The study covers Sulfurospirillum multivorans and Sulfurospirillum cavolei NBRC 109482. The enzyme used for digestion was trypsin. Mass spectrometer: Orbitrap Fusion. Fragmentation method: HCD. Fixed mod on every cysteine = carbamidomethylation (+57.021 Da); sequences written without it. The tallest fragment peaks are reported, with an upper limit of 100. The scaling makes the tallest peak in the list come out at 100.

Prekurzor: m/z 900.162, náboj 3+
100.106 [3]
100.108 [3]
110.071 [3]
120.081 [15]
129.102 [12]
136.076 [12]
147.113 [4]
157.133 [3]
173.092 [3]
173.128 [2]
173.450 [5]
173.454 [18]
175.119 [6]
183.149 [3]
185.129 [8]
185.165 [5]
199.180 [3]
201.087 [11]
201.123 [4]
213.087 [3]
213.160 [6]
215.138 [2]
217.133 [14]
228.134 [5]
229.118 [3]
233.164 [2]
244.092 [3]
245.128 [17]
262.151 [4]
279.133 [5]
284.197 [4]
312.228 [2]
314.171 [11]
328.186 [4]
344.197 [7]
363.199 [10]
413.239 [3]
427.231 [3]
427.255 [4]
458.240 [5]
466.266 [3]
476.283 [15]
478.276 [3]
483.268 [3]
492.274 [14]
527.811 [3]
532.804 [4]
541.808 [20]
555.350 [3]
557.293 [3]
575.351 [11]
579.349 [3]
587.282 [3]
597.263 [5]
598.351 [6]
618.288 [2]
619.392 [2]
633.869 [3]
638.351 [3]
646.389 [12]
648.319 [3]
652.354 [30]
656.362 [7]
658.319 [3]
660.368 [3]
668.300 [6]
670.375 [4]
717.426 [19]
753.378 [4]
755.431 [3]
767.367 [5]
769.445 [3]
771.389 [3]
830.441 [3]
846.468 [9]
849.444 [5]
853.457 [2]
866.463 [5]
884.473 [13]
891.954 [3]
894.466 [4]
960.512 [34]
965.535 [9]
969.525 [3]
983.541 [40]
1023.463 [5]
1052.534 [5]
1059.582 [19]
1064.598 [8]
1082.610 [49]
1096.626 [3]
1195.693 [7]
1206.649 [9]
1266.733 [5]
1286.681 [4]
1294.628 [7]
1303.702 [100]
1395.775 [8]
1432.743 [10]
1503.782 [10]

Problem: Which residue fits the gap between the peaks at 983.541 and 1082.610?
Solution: The gap equals 99.069 and corresponds to valine (V), which has a residue mass of 99.068.

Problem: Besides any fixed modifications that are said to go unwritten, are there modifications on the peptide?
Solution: No, nothing to report.

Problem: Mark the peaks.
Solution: 175.119 is y1, 262.151 is y2, 363.199 is y3, 476.283 is y4, 575.351 is y5, 646.389 is y6, 717.426 is y7, 846.468 is y8, 960.512 is y9, 1059.582 is y10, 1206.649 is y11, 1303.702 is y12, 652.354 is y12 2+, 1432.743 is y13, 1503.782 is y14, 201.087 is b2, 314.171 is b3, 557.293 is b5, 656.362 is b6, 771.389 is b7, 884.473 is b8, 983.541 is b9, 492.274 is b9 2+, 1082.610 is b10, 541.808 is b10 2+, 1195.693 is b11, 598.351 is b11 2+, 1266.733 is b12, 633.869 is b12 2+, 1395.775 is b13, 1286.681 is y12-NH3, 638.351 is b6-H2O, 753.378 is b7-H2O, 866.463 is b8-H2O, 965.535 is b9-H2O, 483.268 is b9-H2O 2+, 1064.598 is b10-H2O, 532.804 is b10-H2O 2+, 173.092 is a2, 157.133 is AL-CO internal, 185.129 is AL internal, 185.165 is LV-CO internal, 201.123 is LD-CO internal, 213.160 is LV internal, 215.138 is LT internal, 217.133 is PF-CO internal, 229.118 is LD internal, 244.092 is NE internal, 245.128 is PF internal, 284.197 is VIA internal, 312.228 is LVV internal, 328.186 is VDL internal, 344.197 is PFV internal, 413.239 is VIAE internal, 427.255 is VDLV internal, 458.240 is PFVN internal, 587.282 is PFVNE internal, 658.319 is PFVNEA internal, 120.081 is immonium F

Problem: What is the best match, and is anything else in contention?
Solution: EALDKVDLVVIAEPFVNEAAVLTSR
Estimated probability: 99%

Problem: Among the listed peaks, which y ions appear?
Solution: y1, y2, y3, y4, y5, y6, y7, y8, y9, y10, y11, y12, y13 and y14.

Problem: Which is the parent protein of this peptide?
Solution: Formate dehydrogenase, catalytic subunit alpha FdhA (fdhA3, A0AA86AQU3, Sulfurospirillum multivorans), residues 481 to 505.

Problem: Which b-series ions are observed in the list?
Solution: b2, b3, b5, b6, b7, b8, b9, b10, b11, b12 and b13.

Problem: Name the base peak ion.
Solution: It is y12 at m/z 1303.702: the last 12 residues (PFVNEAAVLTSR), charge 1+.